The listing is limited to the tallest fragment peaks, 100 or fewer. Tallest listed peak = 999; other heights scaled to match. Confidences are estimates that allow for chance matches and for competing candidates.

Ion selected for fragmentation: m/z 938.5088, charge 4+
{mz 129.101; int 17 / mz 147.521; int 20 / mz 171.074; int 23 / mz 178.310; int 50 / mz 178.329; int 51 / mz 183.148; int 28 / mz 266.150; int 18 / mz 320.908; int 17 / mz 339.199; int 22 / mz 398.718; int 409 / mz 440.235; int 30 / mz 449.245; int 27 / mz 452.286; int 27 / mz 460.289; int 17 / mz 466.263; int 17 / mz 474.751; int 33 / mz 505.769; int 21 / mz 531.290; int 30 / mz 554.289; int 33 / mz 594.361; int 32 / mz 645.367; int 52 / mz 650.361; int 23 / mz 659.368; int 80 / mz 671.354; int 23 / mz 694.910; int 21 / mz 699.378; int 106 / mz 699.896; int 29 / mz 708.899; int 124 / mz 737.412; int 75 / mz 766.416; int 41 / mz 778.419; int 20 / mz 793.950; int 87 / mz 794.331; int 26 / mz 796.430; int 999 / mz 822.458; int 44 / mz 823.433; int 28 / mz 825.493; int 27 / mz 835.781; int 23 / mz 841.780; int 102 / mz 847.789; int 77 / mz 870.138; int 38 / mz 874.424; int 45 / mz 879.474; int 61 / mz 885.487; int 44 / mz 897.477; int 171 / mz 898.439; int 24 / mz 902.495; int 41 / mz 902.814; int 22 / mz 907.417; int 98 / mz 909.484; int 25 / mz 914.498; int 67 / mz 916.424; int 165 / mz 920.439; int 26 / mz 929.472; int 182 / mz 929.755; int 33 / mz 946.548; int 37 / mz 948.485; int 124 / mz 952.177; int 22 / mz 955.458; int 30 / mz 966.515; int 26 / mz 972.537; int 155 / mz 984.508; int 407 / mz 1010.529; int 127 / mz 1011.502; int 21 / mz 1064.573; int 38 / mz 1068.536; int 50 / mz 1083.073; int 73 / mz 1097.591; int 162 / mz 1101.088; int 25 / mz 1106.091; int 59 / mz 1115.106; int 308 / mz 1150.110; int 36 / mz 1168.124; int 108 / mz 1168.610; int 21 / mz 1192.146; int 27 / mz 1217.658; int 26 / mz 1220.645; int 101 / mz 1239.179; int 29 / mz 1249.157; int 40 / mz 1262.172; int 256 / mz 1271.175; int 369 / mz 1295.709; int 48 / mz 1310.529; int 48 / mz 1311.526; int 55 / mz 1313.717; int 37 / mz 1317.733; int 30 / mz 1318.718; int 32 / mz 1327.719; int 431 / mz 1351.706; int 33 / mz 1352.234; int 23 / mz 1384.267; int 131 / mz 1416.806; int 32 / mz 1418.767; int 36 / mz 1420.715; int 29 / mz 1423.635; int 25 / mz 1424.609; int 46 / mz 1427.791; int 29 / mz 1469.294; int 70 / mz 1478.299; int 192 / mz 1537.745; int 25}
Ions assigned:
531.290 → y5
266.150 → y5²⁺
699.378 → y7
796.430 → y8
398.718 → y8²⁺
897.477 → y9
449.245 → y9²⁺
984.508 → y10
1097.591 → y11
1083.073 → y23²⁺
1168.124 → y25²⁺
1217.658 → y26²⁺
914.498 → y29³⁺
594.361 → b6
909.484 → b9
1010.529 → b10
505.769 → b10²⁺
554.289 → b11²⁺
1317.733 → b13
659.368 → b13²⁺
1416.806 → b14
708.899 → b14²⁺
737.412 → b15²⁺
793.950 → b16²⁺
822.458 → b17²⁺
972.537 → b20²⁺
1064.573 → b22²⁺
1115.106 → b23²⁺
1192.146 → b25²⁺
1220.645 → b26²⁺
1271.175 → b27²⁺
847.789 → b27³⁺
1327.719 → b28²⁺
885.487 → b28³⁺
1384.267 → b29²⁺
1427.791 → b30²⁺
952.177 → b30³⁺
1478.299 → b31²⁺
778.419 → y8-H2O
879.474 → y9-H2O
440.235 → y9-H2O²⁺
966.515 → y10-H2O
1351.706 → y14-NH3
1313.717 → y28-H2O²⁺
650.361 → b13-H2O²⁺
699.896 → b14-H2O²⁺
1106.091 → b23-H2O²⁺
1262.172 → b27-H2O²⁺
1318.718 → b28-H2O²⁺
1418.767 → b30-H2O²⁺
1469.294 → b31-H2O²⁺
466.263 → PLSPA internal
ID: KPLSPAPAM(+15.99)TPPLVGLGGSRPSTPGGTLLSTPPATSAPR
Match confidence: 0.99
Mods: oxidation on M9; Theoretical neutral mass: 3750.0138 Da; Precursor error: -2.1 ppm; Observed mass: 3750.006 Da

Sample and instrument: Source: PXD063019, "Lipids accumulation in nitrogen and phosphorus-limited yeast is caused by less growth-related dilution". Species listed for the study: Yarrowia lipolytica and Rhodotorula toruloides. Conditions of this sample: strain: IFO0880; material: cells; method: label-free data-dependent acquisition, Orbitrap Fusion Lumos. Proteins were digested with trypsin. Precursor fragmentation: HCD.